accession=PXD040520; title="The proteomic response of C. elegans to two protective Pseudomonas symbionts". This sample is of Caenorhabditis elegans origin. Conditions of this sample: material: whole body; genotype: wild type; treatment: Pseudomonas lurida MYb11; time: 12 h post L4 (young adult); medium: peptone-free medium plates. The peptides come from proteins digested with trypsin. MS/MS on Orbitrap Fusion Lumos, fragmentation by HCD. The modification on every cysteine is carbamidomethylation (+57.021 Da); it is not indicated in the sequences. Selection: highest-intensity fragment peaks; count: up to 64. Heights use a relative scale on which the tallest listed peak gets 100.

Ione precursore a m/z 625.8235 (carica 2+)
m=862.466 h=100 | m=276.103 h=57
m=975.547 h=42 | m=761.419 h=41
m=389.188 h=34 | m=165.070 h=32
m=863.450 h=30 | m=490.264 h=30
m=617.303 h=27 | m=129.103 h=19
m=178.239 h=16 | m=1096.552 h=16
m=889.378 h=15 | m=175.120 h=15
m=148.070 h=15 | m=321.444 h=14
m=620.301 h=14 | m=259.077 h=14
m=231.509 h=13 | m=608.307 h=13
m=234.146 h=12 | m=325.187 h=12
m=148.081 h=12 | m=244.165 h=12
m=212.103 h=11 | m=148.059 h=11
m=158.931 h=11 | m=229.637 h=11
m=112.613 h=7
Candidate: M(+15.99)QITSALTQNK (0.90)
Calculated monoisotopic mass: 1249.6336 Da | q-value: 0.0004 | Protein match: Ras GTPase-activating protein-binding protein gtbp-1 (gtbp-1, Q21351) | Protein positions: 1-11 | Taxon: Caenorhabditis elegans | Stretches of unproven order: M1-Q2, S5-L7, T8-K11
Fragment ions: y1-H2O 129.103, b2-CH4SO 212.103, b2-NH3 259.077, b2 276.103, b3-CH4SO 325.187, b3 389.188, y4 490.264, y7 761.419, y8 862.466, y9 975.547